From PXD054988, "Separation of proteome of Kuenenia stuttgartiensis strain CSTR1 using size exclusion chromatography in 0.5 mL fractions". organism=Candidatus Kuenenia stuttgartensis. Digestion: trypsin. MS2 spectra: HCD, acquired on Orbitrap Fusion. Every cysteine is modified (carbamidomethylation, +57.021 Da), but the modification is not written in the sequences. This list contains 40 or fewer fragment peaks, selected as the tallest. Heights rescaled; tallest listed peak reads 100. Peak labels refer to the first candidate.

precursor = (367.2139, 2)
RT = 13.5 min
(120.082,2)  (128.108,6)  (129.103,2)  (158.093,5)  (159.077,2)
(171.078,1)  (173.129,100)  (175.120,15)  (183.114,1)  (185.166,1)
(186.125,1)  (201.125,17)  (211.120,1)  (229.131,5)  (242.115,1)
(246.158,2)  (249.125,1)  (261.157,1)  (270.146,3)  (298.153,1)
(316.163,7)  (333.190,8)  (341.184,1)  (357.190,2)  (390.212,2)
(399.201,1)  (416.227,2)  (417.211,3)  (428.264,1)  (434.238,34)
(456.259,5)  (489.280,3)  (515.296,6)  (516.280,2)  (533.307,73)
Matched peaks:
175.12 → y(1)
246.16 → y(2)
333.19 → y(3)
434.24 → y(4)
533.31 → y(5)
201.13 → b(2)
158.09 → y(1)-NH3
229.13 → y(2)-NH3
316.16 → y(3)-NH3
416.23 → y(4)-H2O
417.21 → y(4)-NH3
515.30 → y(5)-H2O
516.28 → y(5)-NH3
183.11 → b(2)-H2O
173.13 → a(2)
159.08 → internal SA
Rank 1: SIVTSAR
Conf.: 99%
Also possible: n/a
PTMs: none
Calculated mass: 732.4130 Da
Mass error: +0.3 ppm
Share of listed intensity explained: 88%
Bonds covered: 5 of 6
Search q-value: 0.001
Protein match: S-layer protein (KsCSTR_09970, A0A6G7GLF5)
Residues: 1021-1027
Organism: Kuenenia stuttgartiensis
Observed mass: 732.413 Da
Stretches of unproven order: S1-I2